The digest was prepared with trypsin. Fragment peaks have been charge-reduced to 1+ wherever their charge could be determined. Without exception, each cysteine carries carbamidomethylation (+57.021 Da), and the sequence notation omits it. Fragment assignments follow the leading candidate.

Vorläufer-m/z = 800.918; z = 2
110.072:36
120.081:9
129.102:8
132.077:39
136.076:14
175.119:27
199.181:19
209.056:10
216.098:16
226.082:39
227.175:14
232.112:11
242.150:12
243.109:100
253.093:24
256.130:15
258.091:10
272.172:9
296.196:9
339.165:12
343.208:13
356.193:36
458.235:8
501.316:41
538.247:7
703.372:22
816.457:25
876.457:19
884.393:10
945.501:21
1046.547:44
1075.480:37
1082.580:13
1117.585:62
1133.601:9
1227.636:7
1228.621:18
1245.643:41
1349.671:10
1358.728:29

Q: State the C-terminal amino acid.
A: The residue is arginine (R).

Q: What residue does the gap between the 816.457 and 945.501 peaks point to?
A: The gap amounts to 129.044; the matching residue is glutamate (E) at residue mass 129.043.

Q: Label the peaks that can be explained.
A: 175.119 [y1]; 226.082 [b2-17]; 242.150 [internal QL]; 243.109 [b2]; 339.165 [b3-17]; 356.193 [b3]; 501.316 [y5]; 703.372 [y7]; 816.457 [y8]; 945.501 [y9]; 1046.547 [y10]; 1117.585 [y11]; 1227.636 [y12-18]; 1228.621 [y12-17]; 1245.643 [y12]; 1358.728 [y13]

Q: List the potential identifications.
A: NQLQATELSDAALAR - almost certain

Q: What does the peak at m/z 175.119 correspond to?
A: At m/z 175.119 the ion is y1, which denotes the last residue (R), charge 1+.

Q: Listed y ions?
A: y1, y5, y7, y8, y9, y10, y11, y12 and y13.

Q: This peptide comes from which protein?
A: Oxysterol-binding protein-related protein 11 isoform X1 (LOC118272915, A0A2H1V344, Spodoptera frugiperda), residues 141 to 155.